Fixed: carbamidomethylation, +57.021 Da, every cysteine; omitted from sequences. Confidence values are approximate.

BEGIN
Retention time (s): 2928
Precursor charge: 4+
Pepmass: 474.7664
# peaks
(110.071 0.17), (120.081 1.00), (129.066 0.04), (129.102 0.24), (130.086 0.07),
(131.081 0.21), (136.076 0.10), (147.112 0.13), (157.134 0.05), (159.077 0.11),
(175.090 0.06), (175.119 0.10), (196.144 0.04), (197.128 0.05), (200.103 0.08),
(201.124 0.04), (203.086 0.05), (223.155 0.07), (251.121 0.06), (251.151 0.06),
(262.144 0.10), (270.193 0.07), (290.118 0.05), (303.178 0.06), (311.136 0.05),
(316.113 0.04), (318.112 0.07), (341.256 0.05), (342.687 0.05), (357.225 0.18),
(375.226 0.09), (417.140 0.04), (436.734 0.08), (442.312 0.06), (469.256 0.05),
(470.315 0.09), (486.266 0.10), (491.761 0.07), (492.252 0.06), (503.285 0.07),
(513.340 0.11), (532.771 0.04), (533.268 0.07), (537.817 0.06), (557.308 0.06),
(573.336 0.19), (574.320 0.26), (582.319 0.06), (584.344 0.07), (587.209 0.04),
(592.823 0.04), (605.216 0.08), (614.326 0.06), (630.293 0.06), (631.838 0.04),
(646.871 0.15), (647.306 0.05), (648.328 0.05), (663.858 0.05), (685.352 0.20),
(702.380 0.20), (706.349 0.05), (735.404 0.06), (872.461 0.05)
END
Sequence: RISINQALQHAFIQEK, probability 99%
PTMs: none | Calculated monoisotopic mass: 1895.0377 Da | Matched intensity: 38% | Bonds covered: 8 of 15
Labelled peaks:
imm. F: 120.081
y1-H2O: 129.102
b3: 357.225
imm. H: 110.071
y1: 147.112
y7++: 436.734
b5: 584.344
b2: 270.193
y1-NH3: 130.086
y8-H2O++: 491.761
y8-NH3++: 492.252
y6: 735.404
y9++: 557.308
internal-HAFI: 469.256
y7: 872.461
y10++: 592.823

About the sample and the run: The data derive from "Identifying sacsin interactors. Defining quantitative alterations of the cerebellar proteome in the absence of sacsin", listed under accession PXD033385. Organisms in this study: Homo sapiens and Mus musculus. Experimental condition: strain: C57BL/6; material: cerebellum; genotype: wild type; extract: whole tissue lysate (8 M urea); method: Orbitrap Exploris 480. Cleaved with trypsin. Ions fragmented via HCD.